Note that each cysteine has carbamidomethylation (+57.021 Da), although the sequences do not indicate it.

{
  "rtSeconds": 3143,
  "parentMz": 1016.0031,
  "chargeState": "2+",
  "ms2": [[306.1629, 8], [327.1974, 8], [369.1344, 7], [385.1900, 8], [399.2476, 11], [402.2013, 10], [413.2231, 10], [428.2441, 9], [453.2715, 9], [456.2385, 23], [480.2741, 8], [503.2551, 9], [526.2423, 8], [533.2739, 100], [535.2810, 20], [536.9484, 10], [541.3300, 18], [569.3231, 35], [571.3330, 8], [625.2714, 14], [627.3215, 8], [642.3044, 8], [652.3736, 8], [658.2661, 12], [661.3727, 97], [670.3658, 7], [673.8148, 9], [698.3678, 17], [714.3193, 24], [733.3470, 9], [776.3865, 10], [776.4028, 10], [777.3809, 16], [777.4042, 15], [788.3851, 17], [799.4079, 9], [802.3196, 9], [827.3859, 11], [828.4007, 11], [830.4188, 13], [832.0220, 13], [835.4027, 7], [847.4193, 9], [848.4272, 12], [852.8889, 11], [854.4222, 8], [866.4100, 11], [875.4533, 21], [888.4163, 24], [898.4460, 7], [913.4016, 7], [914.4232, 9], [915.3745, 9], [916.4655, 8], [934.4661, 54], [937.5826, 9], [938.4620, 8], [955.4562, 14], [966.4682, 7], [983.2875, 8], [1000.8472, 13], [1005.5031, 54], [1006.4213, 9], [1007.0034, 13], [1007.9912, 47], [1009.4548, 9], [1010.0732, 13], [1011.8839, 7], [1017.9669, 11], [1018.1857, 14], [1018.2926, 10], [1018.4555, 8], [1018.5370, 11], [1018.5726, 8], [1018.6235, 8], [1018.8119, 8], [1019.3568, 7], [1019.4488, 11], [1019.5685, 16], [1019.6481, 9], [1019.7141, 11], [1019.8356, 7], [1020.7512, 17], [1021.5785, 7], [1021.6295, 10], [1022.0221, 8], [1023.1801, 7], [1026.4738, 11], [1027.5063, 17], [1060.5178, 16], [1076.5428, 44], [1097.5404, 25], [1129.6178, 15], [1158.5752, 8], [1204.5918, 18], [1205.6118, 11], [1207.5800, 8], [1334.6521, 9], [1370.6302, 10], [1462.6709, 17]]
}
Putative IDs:
- AALAELEEQAASADKPNFR (confident)
PTMs: none; Molecular formula: C87H139N25O31; Intensity explained: 45%; Bonds covered: 13 of 18; Observed mass: 2029.992 Da; Termini: one end was not made by the enzyme; Stretches of unproven order: A1-L3, P16-R19
Annotation: 327.1974 -> b(4), 428.2441 -> a(5), 456.2385 -> b(5), 503.2551 -> y(9)^2+, 533.2739 -> y(4), 541.3300 -> a(6), 569.3231 -> b(6), 661.3727 -> y(5), 698.3678 -> b(7), 776.4028 -> y(6), 788.3851 -> y(14)^2+, 830.4188 -> y(7)-NH3, 847.4193 -> y(7), 852.8889 -> y(15)^2+, 888.4163 -> y(16)^2+, 916.4655 -> y(8)-H2O, 934.4661 -> y(8), 955.4562 -> b(9), 1005.5031 -> y(9), 1007.0034 -> prec-H2O^2+, 1009.4548 -> b(10)-NH3, 1076.5428 -> y(10), 1097.5404 -> b(11), 1204.5918 -> y(11), 1370.6302 -> b(14), 1462.6709 -> y(13)

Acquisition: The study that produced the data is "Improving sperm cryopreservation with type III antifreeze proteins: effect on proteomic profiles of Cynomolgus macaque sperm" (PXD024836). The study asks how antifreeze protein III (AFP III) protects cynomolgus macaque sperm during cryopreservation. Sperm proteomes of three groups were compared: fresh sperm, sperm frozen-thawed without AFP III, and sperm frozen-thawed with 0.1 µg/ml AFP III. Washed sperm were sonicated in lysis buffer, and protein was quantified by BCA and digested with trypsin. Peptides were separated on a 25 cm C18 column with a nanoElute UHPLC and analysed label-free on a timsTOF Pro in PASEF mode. Experimental condition: organism: Macaca fascicularis; material: sperm. The digestion used trypsin. Instrument = timsTOF Pro.